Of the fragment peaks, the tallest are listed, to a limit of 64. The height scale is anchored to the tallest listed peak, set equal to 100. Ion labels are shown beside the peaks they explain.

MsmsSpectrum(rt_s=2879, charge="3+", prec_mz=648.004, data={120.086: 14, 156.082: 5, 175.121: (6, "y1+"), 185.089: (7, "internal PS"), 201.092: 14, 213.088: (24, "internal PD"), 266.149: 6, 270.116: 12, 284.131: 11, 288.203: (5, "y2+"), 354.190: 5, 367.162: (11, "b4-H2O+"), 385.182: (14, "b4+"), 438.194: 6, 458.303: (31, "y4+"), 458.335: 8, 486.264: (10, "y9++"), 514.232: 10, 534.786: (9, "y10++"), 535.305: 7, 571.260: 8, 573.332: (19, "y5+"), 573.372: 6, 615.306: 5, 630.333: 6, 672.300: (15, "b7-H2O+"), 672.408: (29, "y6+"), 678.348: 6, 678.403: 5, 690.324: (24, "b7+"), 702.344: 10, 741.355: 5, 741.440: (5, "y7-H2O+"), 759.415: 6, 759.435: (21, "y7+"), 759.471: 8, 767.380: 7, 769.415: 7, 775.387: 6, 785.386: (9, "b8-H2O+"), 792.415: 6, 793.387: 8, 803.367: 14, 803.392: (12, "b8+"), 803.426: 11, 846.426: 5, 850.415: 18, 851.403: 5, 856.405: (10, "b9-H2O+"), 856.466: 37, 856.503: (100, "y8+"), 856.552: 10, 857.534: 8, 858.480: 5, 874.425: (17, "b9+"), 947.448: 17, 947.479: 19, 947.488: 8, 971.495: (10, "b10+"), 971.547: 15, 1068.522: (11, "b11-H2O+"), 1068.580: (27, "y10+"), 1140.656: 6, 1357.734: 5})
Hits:
- TPDATFGIAPDPSVDGILR | 0.99
Modifications: none
Intensity explained: 53%
Bonds covered: 12 of 18
Observed mass: 1940.990 Da
Order not shown by the fragments: T1-A4, T5-G7, G16-I17

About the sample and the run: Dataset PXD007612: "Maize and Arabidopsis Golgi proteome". Species in the dataset: Arabidopsis thaliana and Zea mays. Proteolytic enzyme: trypsin. Source instrument: TripleTOF 5600.